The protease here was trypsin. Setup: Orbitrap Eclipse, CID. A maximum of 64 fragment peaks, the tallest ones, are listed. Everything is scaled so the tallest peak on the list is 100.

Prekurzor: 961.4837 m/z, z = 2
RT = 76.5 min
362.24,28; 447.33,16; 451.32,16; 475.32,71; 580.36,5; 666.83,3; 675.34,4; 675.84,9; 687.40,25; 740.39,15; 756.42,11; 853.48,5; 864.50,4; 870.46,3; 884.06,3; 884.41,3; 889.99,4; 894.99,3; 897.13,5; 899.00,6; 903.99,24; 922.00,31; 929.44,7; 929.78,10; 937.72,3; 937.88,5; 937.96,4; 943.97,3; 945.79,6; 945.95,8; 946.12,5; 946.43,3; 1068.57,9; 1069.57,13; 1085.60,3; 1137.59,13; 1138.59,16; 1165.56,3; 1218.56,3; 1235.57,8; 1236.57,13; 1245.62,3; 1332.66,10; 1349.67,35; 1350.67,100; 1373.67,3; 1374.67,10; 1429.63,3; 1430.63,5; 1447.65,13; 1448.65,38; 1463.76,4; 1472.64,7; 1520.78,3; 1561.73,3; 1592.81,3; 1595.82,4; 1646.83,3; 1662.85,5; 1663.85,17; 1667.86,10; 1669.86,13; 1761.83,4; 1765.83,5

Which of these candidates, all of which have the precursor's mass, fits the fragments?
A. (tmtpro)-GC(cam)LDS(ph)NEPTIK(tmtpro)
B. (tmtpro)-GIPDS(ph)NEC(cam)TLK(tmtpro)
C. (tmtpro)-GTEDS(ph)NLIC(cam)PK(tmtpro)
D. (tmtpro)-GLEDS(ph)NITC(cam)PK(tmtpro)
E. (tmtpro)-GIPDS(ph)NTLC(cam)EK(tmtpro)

Option E. Count of matched b and y ions: 2 for A, 7 for B, 2 for C, 4 for D and 10 for E.

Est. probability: 98%
What each peak is:
362.24: b1+
447.33: a2+
451.32: y1+
475.32: b2+
580.36: y2+
675.34: y9-H3PO4++
687.40: b4+
740.39: y3+
756.42: b5-H3PO4+
853.48: y4+
870.46: b6-H3PO4+
1068.57: y6+
1137.59: y7-H3PO4+
1138.59: y7-H3PO4+ iso1
1235.57: y7+
1236.57: y7+ iso1
1349.67: y9-H3PO4+
1373.67: b10-H3PO4+
1429.63: y9-H2O+
1430.63: y9-NH3+
1447.65: y9+